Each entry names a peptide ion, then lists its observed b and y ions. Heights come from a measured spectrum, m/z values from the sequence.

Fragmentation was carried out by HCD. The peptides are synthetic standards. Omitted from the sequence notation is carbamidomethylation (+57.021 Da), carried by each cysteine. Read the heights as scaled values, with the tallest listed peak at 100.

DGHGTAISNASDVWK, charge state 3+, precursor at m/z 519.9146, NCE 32
147.113 11 <y1+>;
184.072 2 <b4++>;
270.114 1 <b6++>;
310.115 10 <b3+>;
326.656 2 <b7++>;
333.192 38 <y2+>;
367.136 5 <b4+>;
370.172 4 <b8++>;
427.194 2 <b9++>;
432.261 13 <y3+>;
462.712 4 <b10++>;
468.184 13 <b5+>;
539.221 100 <b6+>;
547.287 19 <y4+>;
634.320 47 <y5+>;
652.305 30 <b7+>;
705.357 30 <y6+>;
739.337 8 <b8+>;
819.400 17 <y7+>;
853.380 6 <b9+>;
906.432 19 <y8+>

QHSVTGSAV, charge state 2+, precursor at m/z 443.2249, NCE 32
118.086 100 <y1+>;
189.123 40 <y2+>;
266.125 27 <b2+>;
349.167 7 <b7++>;
353.157 15 <b3+>;
452.225 11 <b4+>;
553.273 7 <b5+>;
610.294 12 <b6+>;
697.326 29 <b7+>;
768.363 13 <b8+>

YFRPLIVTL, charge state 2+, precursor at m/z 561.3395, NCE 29
132.102 54 <y1+>;
233.150 85 <y2+>;
311.139 7 <b2+>;
332.218 6 <y3+>;
395.734 6 <b6++>;
445.268 10 <b7++>;
467.240 14 <b3+>;
495.792 23 <b8++>;
677.377 18 <b5+>;
790.461 80 <b6+>;
889.529 100 <b7+>;
990.577 29 <b8+>

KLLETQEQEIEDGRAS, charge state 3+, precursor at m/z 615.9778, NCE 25
106.050 2 <y1+>;
177.087 2 <y2+>;
242.186 4 <b2+>;
317.643 4 <y6++>;
355.270 11 <b3+>;
357.213 2 <b6++>;
374.185 15 <y7++>;
390.210 19 <y4+>;
421.735 8 <b7++>;
438.707 2 <y8++>;
484.313 15 <b4+>;
485.764 11 <b8++>;
502.736 4 <y9++>;
505.237 42 <y5+>;
550.285 36 <b9++>;
585.361 7 <b5+>;
606.827 6 <b10++>;
631.286 1 <y11++>;
634.279 100 <y6+>;
671.348 3 <b11++>;
681.810 3 <y12++>;
713.419 14 <b6+>;
728.862 1 <b12++>;
746.332 1 <y13++>;
747.363 38 <y7+>;
835.423 2 <b14++>;
842.462 15 <b7+>;
870.942 2 <b15++>;
876.406 20 <y8+>;
970.520 11 <b8+>;
1004.464 3 <y9+>;
1099.563 29 <b9+>;
1133.507 1 <y10+>;
1212.647 2 <b10+>

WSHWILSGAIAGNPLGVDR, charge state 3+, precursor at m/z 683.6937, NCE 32
175.119 21 <y1+>;
274.119 1 <b2+>;
290.146 6 <y2+>;
328.690 31 <y6++>;
385.711 4 <y7++>;
389.214 4 <y3+>;
411.178 10 <b3+>;
446.236 31 <y4+>;
484.243 4 <b8++>;
519.761 10 <b9++>;
559.320 15 <y5+>;
576.303 3 <b10++>;
597.257 14 <b4+>;
640.333 2 <b12++>;
656.373 97 <y6+>;
710.341 14 <b5+>;
770.416 26 <y7+>;
802.423 2 <b15++>;
823.425 15 <b6+>;
827.437 100 <y8+>;
898.474 74 <y9+>;
910.457 7 <b7+>;
967.478 13 <b8+>;
1011.558 14 <y10+>;
1038.516 74 <b9+>;
1139.617 1 <y12+>;
1151.600 9 <b10+>;
1279.658 4 <b12+>;
1393.701 2 <b13+>

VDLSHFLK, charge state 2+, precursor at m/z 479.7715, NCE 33
147.113 34 <y1+>;
215.103 39 <b2+>;
260.197 11 <y2+>;
272.666 3 <y4++>;
316.182 4 <y5++>;
328.187 3 <b3+>;
372.724 20 <y6++>;
407.265 27 <y3+>;
430.237 20 <y7++>;
544.324 25 <y4+>;
552.278 6 <b5+>;
631.356 65 <y5+>;
699.346 11 <b6+>;
744.440 60 <y6+>;
812.430 4 <b7+>;
859.467 100 <y7+>

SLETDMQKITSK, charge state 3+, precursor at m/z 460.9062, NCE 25
147.113 3 <y1+>;
201.123 16 <b2+>;
234.145 4 <y2+>;
330.166 1 <b3+>;
335.193 5 <y3+>;
418.239 4 <y7++>;
448.277 3 <y4+>;
475.752 5 <y8++>;
526.276 23 <y9++>;
576.372 4 <y5+>;
590.798 100 <y10++>;
647.340 6 <y11++>;
704.430 3 <y6+>;
835.471 2 <y7+>;
950.498 3 <y8+>

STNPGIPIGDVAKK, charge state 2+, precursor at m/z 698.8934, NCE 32
147.113 3 <y1+>;
189.087 4 <b2+>;
275.208 2 <y2+>;
303.130 4 <b3+>;
346.245 4 <y3+>;
414.253 4 <y8++>;
445.313 6 <y4+>;
457.204 9 <b5+>;
547.832 14 <y11++>;
570.288 7 <b6+>;
604.854 3 <y12++>;
617.362 7 <y6+>;
730.446 2 <y7+>;
827.499 100 <y8+>;
940.583 5 <y9+>;
997.604 6 <y10+>;
1094.657 30 <y11+>;
1208.700 2 <y12+>

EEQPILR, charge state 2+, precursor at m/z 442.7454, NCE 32
175.119 18 <y1+>;
249.674 13 <y4++>;
259.092 4 <b2+>;
288.203 19 <y2+>;
401.287 9 <y3+>;
498.340 100 <y4+>;
626.398 15 <y5+>;
755.441 2 <y6+>

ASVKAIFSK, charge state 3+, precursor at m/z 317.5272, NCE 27
147.113 34 <y1+>;
159.076 18 <b2+>;
191.110 5 <y3++>;
234.145 64 <y2+>;
347.218 49 <y6++>;
381.213 75 <y3+>;
386.240 21 <b4+>;
396.753 16 <y7++>;
440.269 60 <y8++>;
457.277 22 <b5+>;
494.297 23 <y4+>;
565.334 100 <y5+>;
570.361 6 <b6+>;
693.429 85 <y6+>;
792.498 1 <y7+>

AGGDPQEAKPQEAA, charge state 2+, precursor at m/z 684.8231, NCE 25
129.066 2 <b2+>;
161.092 3 <y2+>;
186.087 3 <b3+>;
290.135 2 <y3+>;
301.114 23 <b4+>;
398.167 3 <b5+>;
515.246 17 <y5+>;
526.226 8 <b6+>;
534.770 100 <y10++>;
592.283 4 <y11++>;
604.781 15 <b12++>;
620.794 2 <y12++>;
640.299 24 <b13++>;
643.341 11 <y6+>;
649.305 3 <y13++>;
655.268 12 <b7+>;
714.378 11 <y7+>;
726.305 13 <b8+>;
843.421 8 <y8+>;
854.400 8 <b9+>;
971.479 3 <y9+>;
1068.532 19 <y10+>;
1079.512 4 <b11+>;
1208.554 1 <b12+>